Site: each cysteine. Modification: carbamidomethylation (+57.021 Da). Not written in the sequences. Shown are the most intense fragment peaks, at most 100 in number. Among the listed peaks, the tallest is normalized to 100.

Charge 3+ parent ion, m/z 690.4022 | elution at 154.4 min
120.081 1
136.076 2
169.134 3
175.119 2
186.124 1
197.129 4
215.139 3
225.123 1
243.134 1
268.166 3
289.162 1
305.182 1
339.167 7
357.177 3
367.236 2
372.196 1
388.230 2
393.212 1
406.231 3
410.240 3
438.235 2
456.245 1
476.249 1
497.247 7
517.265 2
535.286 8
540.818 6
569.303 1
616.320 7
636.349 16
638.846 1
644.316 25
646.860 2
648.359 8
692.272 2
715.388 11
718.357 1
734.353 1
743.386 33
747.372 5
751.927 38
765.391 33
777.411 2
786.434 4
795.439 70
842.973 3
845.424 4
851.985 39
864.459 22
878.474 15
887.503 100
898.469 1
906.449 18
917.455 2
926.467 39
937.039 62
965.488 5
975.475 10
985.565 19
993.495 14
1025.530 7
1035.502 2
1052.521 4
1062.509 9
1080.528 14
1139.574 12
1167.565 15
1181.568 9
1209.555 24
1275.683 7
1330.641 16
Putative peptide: VPVALSPLPDRELLHSVAR
Probability: 0.99
Runners-up: nothing close
Elemental formula: C93H157N27O26
Precursor mass error: +2.6 ppm
From protein: Putative TCP-1 chaperonin (BN1205_009820, B9PVE9)
Position in protein: 137-155
Order taken from the database: P7-L8, P9-D10, R11-A18
Fragment ions:
- 175.119: y(1)
- 540.818: y(9)^2
- 646.860: y(11)^2
- 751.927: y(13)^2
- 795.439: y(14)^2
- 851.985: y(15)^2
- 887.503: y(16)^2
- 937.039: y(17)^2
- 985.565: y(18)^2
- 197.129: b(2)
- 367.236: b(4)
- 1275.683: y(11)-NH3
- 786.434: y(14)-H2O^2
- 842.973: y(15)-H2O^2
- 169.134: a(2)
- 215.139: int(EL-CO)
- 225.123: int(EL-H2O)
- 243.134: int(EL)
- 268.166: int(PVA)

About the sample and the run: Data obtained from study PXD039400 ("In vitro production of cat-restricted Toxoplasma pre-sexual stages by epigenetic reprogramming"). Species in the dataset: Homo sapiens and Toxoplasma gondii RH. Sample details: strain: RH AP2XII-1 mAID / AP2XI-2 mAID; material: infected human foreskin fibroblast cells; genotype: AP2XII-1 and AP2XI-2 conditional double knockdown (auxin-inducible degron); treatment: indole-3-acetic acid (AP2 depletion); time: 48 h; medium: DMEM with 10% fetal bovine serum. enzyme=trypsin. What were the spectra measured on? Q Exactive HF.